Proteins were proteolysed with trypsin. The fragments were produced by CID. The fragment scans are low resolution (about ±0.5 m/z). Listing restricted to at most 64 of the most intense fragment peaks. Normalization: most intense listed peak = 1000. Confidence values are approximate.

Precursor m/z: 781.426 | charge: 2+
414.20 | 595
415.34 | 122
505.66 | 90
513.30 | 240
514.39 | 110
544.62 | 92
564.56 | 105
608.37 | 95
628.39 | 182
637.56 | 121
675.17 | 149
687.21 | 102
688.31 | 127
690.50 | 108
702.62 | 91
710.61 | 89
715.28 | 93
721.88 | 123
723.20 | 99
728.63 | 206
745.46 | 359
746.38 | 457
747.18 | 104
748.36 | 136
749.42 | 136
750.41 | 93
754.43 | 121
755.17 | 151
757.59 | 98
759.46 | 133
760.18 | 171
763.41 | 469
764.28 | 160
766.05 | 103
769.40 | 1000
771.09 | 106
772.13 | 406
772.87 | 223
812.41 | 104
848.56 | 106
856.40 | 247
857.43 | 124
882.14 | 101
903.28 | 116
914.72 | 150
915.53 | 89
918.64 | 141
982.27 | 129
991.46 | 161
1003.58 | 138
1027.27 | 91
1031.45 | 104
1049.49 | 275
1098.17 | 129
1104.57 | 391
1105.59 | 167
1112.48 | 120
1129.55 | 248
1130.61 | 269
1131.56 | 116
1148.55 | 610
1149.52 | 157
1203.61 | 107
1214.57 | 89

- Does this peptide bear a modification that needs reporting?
  Nope.

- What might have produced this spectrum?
  #1 VSTAVTFDEVVPGLK - 99%

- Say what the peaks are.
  [(414.20, "y4"), (513.30, "y5"), (856.40, "y8"), (1003.58, "y9"), (1104.57, "y10"), (1203.61, "y11"), (1049.49, "b10"), (1148.55, "b11"), (1031.45, "b10-H2O"), (1130.61, "b11-H2O"), (688.31, "b7-H2O or y13++"), (772.13, "precursor-H2O++"), (415.34, "y4 isotope"), (514.39, "y5 isotope"), (857.43, "y8 isotope"), (1105.59, "y10 isotope"), (1131.56, "b11-H2O isotope"), (1149.52, "b11 isotope")]

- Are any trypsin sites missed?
  Zero.

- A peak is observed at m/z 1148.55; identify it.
  Identity of m/z 1148.55: b11 - the first 11 residues (VSTAVTFDEVV), charge 1+.